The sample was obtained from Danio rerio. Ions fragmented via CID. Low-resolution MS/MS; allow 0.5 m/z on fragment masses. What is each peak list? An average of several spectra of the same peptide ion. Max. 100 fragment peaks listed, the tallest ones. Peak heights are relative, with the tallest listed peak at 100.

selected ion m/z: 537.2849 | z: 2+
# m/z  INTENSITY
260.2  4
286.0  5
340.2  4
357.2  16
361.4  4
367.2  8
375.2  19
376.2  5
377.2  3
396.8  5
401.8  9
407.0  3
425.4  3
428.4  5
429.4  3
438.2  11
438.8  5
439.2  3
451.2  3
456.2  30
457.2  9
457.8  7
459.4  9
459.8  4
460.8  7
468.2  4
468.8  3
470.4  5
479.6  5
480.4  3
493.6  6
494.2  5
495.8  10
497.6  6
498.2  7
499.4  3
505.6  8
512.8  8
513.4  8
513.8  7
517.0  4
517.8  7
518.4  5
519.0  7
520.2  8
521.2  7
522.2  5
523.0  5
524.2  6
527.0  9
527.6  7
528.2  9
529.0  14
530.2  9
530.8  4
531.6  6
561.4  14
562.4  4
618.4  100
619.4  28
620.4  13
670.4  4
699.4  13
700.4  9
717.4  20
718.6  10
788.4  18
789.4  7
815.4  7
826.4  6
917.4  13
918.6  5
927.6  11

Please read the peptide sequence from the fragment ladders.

The precursor ion (m/z 537.2849, charge 2+) has a neutral mass of 1072.555 Da.

y ladder as read from the C-terminus, with water plus a proton (19.018) as the base:
y2 260.2: +241.2 = a gap that fits K/Q + L/I (order open)
y3 375.2: +115.0 = D
y4 561.4: +186.2 = W
y5 618.4: +57.0 = G
y6 717.4: +99.0 = V
y7 788.4: +71.0 = A
y8 917.4: +129.0 = E
Interval from the last y ion to the full peptide (MH+): 156.2 = a gap that fits R, or G + V (order open)

Take a proton (1.007) as the start and read the b series from the N-terminus:
b? 357.2: +356.2 = an unread stretch
b? 456.2: +99.0 = V
b? 513.4: +57.2 = G
b? 699.4: +186.0 = W
b? 927.6: +228.2 = a gap that fits D + L/I, or E + V, or M + P, or N + N (order open)
The whole peptide (MH+ - H2O) lies 128.0 above the last b ion, matching K/Q

Across the two ladders, b 927.6 to the complement of y 260.2: 113.2 = L/I

That gives (156.2 Da)EAVGWDL(K/Q); these steps do not settle the rest. Read L as L or I.

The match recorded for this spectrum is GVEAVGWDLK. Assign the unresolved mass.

Gap 156.2 -> GV (156.090)
Peptide mass: 1072.555 Da (calculated).

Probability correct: 99%
Assigned peaks: 260.2 (y2), 375.2 (y3), 561.4 (y4), 618.4 (y5), 717.4 (y6), 788.4 (y7), 917.4 (y8), 459.4 (y8^2), 357.2 (b4), 456.2 (b5), 513.4 (b6), 699.4 (b7), 927.6 (b9), 438.2 (b5-H2O), 528.2 (prec-H2O^2), 376.2 (y3 iso1), 457.2 (b5 iso1), 562.4 (y4 iso1), 619.4 (y5 iso1), 718.6 (y6 iso1), 789.4 (y7 iso1), 918.6 (y8 iso1)